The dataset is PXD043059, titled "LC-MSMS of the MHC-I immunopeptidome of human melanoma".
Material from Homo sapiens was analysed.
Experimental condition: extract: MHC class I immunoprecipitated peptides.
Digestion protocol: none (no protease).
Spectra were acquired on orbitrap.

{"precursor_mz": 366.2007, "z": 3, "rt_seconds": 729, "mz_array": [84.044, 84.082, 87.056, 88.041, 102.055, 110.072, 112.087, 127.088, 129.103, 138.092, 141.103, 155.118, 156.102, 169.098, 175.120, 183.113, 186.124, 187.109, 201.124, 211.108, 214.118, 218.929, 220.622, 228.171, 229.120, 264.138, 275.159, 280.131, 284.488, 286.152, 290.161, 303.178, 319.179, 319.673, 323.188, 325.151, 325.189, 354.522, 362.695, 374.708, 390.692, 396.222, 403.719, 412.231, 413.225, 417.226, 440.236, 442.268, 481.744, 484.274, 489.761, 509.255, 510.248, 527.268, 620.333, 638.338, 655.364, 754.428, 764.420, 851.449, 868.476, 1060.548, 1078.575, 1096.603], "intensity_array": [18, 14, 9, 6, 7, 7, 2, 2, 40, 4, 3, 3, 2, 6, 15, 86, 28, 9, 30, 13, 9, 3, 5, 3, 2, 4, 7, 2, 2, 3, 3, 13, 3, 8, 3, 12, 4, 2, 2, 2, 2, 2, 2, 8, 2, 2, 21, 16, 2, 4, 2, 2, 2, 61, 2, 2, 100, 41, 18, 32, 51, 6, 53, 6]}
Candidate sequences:
  EVNVKSHQR 99%
Modifications: none
Calculated monoisotopic mass: 1095.5785 Da
Precursor error: +1.6 ppm
Cleavages seen: 8 of 8
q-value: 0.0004
Measured neutral mass: 1095.580 Da
Annotated peaks: 84.044 immonium E-H2O, 84.082 immonium K-NH3, 87.056 immonium N, 102.055 a1, 110.072 immonium H, 112.087 immonium R-NH3, 175.120 y1, 186.124 internal-VN-CO, 201.124 a2, 211.108 b2-H2O, 214.118 internal-VN, 220.622 y3++, 228.171 internal-VK, 229.120 b2, 264.138 y4++, 286.152 y2-NH3, 290.161 y7+++, 303.178 y2, 319.179 y5-H2O++, 319.673 y5-NH3++, 323.188 y8+++, 325.151 b3-H2O, 440.236 y3, 484.274 y8++, 509.255 y4-H2O, 510.248 y4-NH3, 527.268 y4, 638.338 y5-NH3, 655.364 y5, 754.428 y6, 851.449 y7-NH3, 868.476 y7